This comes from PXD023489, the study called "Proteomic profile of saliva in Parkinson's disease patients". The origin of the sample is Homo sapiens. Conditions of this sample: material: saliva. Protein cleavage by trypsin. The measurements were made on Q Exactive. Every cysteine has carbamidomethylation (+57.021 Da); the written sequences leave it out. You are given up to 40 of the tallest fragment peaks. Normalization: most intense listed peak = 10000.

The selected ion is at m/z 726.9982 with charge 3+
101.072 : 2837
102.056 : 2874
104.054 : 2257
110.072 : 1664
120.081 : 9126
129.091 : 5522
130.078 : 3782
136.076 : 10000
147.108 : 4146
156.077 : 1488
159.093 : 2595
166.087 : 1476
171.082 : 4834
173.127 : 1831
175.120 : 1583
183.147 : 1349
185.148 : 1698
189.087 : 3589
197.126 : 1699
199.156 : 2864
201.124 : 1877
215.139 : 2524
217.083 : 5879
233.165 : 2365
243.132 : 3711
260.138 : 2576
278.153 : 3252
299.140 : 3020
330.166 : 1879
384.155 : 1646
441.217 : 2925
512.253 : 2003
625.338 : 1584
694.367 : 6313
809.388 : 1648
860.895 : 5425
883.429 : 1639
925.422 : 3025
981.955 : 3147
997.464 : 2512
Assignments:
mz,ion
278.153,y2 +MK
441.217,y3 +Y
512.253,y4 +A
625.338,y5 +L
883.429,y7 +EE
997.464,y8 +N
860.895,y14^2
925.422,y15^2 +E
981.955,y16^2 +L
217.083,b2 +TD
330.166,b3 +L
189.087,a2
101.072,Imm-Q
102.056,Imm-E
104.054,Imm-M
136.076,Imm-Y
Possible peptides:
- TDLEMQIESLNEELAYMK, carrying a sodium ion in place of a proton (+21.982 Da) at an undetermined site [90%]
Observed mass: 2177.973 Da